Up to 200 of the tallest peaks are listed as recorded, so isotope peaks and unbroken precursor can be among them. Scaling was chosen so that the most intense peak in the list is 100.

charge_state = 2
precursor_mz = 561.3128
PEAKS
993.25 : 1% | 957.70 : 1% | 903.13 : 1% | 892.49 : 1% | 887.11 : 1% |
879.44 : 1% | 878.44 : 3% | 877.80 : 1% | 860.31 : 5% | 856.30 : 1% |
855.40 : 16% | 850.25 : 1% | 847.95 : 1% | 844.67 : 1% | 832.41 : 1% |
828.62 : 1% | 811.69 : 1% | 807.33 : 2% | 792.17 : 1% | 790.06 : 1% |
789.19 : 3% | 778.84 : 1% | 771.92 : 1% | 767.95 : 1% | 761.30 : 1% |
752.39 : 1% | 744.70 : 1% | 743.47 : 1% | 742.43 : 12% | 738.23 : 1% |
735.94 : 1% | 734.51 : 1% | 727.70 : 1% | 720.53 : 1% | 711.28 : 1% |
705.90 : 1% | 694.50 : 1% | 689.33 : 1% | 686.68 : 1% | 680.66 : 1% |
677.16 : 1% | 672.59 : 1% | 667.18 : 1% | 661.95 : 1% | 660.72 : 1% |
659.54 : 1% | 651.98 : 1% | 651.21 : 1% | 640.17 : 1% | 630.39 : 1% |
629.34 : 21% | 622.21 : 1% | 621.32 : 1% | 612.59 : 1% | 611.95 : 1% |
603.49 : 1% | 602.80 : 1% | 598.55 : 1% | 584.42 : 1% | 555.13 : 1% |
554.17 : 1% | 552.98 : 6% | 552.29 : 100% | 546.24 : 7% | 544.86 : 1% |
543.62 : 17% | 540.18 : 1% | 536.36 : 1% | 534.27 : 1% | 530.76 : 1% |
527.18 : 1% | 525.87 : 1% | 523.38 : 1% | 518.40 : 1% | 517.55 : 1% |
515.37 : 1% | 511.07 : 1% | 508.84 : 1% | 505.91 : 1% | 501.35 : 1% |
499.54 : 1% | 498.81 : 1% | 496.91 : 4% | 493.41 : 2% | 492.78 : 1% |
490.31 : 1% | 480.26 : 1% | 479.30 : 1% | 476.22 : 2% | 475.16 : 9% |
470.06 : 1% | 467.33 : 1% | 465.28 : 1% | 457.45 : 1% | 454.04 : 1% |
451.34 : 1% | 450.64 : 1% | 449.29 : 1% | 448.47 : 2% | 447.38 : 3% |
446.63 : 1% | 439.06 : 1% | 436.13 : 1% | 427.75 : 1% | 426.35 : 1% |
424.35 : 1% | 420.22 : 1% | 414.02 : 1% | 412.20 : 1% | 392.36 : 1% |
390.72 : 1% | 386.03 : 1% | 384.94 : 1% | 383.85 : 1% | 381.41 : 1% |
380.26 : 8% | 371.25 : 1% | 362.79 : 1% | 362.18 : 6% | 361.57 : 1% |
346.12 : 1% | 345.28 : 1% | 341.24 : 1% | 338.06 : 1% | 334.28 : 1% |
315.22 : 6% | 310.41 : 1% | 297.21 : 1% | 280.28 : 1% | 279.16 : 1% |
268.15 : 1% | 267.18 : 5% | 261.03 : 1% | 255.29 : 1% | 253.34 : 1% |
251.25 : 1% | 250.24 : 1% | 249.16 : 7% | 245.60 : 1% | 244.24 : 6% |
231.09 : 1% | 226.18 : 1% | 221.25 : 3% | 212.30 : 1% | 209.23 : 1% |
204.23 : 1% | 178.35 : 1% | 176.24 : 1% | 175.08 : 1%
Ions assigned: 244.24 is y2; 249.16 is b2-H2O; 267.18 is b2; 315.22 is y3; 362.18 is b3-H2O; 380.26 is b3; 381.41 is b3 isotope; 475.16 is b4-H2O; 476.22 is b4-H2O isotope; 493.41 is b4; 496.91 is y9++; 546.24 is b5-H2O; 552.29 is p-H2O++; 629.34 is y6; 630.39 is y6 isotope; 742.43 is y7; 743.47 is y7 isotope; 807.33 is b7; 855.40 is y8; 856.30 is y8 isotope; 860.31 is b8-H2O; 878.44 is b8; 879.44 is b8 isotope
Ranking:
1) EHLIAGWAPK: 0.99
Mass error: +7.2 ppm
Intensity explained: 77%
Order not fixed by the main ion series: A5-W7, P9-K10

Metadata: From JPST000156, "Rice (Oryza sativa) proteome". The origin of the sample is Oryza sativa. Recorded for this sample: material: undifferentiated cultured cells; extract: tryptic digest; fraction: IEF fraction 5. The sample was digested using trypsin. Instrument: LTQ Orbitrap. MS2 resolution: low (0.5 m/z tolerance).